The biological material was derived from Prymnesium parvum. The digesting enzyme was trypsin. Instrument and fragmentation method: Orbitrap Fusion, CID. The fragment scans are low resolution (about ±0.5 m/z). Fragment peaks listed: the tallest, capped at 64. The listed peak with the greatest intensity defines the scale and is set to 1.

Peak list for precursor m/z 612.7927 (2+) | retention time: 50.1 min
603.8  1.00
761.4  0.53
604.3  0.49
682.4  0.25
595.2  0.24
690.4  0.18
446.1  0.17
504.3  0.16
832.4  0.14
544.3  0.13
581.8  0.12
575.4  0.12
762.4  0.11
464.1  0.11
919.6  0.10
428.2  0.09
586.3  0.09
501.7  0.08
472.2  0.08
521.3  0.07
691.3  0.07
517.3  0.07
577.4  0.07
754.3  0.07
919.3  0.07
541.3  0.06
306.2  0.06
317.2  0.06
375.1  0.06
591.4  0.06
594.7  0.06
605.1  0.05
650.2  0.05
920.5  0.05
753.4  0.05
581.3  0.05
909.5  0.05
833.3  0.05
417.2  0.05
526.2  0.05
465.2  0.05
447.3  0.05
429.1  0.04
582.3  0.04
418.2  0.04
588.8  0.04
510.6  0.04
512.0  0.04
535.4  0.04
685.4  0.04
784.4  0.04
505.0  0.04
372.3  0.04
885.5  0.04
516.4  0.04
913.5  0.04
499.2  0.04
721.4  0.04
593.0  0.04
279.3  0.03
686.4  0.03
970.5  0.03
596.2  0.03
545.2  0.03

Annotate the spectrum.
306.2  b3
375.1  b4-H2O
417.2  y3
446.1  b5-H2O
447.3  b5-H2O isotope
464.1  b5
465.2  b5 isotope
504.3  y4
517.3  b6-H2O
575.4  y5
603.8  parent-H2O++
650.2  b7
690.4  y6
691.3  y6 isotope
721.4  b8
761.4  y7
762.4  y7 isotope
832.4  y8
833.3  y8 isotope
919.6  y9
920.5  y9 isotope

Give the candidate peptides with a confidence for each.
FGTSAADASLER [secure]

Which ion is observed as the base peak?
The ion at m/z 603.8 is parent-H2O++, corresponding to the whole peptide after loss of water.

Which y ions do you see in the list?
y3, y4, y5, y6, y7, y8 and y9.

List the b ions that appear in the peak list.
b3, b5, b7 and b8.